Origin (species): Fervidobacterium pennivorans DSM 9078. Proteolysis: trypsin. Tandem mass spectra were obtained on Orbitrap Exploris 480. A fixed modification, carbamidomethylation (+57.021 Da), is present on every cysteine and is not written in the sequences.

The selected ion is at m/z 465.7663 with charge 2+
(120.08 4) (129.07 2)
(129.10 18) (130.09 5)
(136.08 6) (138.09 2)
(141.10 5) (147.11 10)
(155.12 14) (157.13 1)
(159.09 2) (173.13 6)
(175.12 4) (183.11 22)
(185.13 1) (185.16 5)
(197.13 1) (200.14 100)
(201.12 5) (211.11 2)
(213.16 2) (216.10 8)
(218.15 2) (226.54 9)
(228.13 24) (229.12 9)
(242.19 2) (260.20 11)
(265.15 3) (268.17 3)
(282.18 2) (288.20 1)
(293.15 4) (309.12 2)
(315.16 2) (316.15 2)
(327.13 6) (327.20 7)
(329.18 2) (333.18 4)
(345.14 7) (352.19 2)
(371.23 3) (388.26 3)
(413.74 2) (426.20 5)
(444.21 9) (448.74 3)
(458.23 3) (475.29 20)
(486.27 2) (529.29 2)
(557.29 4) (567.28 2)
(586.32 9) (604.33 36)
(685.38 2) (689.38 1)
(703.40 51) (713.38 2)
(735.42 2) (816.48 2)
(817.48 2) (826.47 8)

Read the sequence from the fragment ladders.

Precursor m/z = 465.7663, charge = 2+, neutral mass = 929.518 Da.

For the y series, read from the C-terminus and start from water plus a proton (19.018):
y1 147.11: +128.09 = K
y2 260.20: +113.09 = L/I
y3 388.26: +128.06 = Q
y4 475.29: +87.03 = S
y5 604.33: +129.04 = E
y6 703.40: +99.07 = V
y7 816.48: +113.08 = L/I
How far from the last y ion to MH+? 114.05 = N

b series, reading in from the N-terminus, initial value a proton (1.007):
b2 228.13: +227.12 = tentatively A + R, or L/I + N, or Q + V, order unknown
b3 327.20: +99.07 = V

Answer: the peptide is NLVESQIK, with calculated mass 929.518 Da. The ladders do not distinguish L from I.

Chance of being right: 0.99
Fragment matches:
147.11 y1
260.20 y2
388.26 y3
475.29 y4
604.33 y5
703.40 y6
816.48 y7
228.13 b2
327.20 b3
129.10 y1-H2O
130.09 y1-NH3
242.19 y2-H2O
371.23 y3-NH3
586.32 y5-H2O
211.11 b2-NH3
200.14 a2
185.16 int. LV-CO
201.12 int. VE-CO
213.16 int. LV
216.10 int. SQ
229.12 int. VE
316.15 int. VES
327.13 int. ESQ-H2O
329.18 int. SQI
345.14 int. ESQ
444.21 int. VESQ
458.23 int. ESQI
817.48 y7 isotope